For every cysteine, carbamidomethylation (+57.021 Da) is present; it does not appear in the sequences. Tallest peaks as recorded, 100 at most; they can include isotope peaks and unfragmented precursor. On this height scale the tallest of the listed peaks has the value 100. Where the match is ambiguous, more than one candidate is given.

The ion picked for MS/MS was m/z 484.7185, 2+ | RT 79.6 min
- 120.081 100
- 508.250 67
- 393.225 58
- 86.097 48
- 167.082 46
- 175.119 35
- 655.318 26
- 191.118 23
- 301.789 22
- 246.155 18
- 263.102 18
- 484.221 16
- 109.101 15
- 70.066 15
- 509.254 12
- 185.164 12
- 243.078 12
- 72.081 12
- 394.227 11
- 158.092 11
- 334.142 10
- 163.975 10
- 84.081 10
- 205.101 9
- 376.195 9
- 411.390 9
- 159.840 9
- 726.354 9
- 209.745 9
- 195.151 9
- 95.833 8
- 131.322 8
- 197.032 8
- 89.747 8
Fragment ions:
Imm-F: 120.081
y1-NH3: 158.092
y1: 175.119
b2: 243.078
y2: 246.155
internal-FD: 263.102
internal-AFD: 334.142
y3-NH3: 376.195
y3: 393.225
y3+i: 394.227
y4: 508.250
y4+i: 509.254
y5: 655.318
y6: 726.354
Candidate: (pyro)-QMAFDFAR (prob. 0.99)
PTMs: cyclisation to pyroglutamate on the N-terminus; Elemental formula: C44H61N11O12S; Calculated mass: 967.4222 Da; Mass error: +0.3 ppm; Bonds covered: 6 of 7; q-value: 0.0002; Neutral mass: 967.422 Da; Residues the ladder does not order: Q1-M2

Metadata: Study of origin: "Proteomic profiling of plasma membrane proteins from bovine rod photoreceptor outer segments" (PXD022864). The study's record names Bos taurus and Mus musculus. Sample conditions: material: retina serial section; section number: 5. Digested with trypsin. How were the spectra acquired? On Q Exactive HF, using HCD.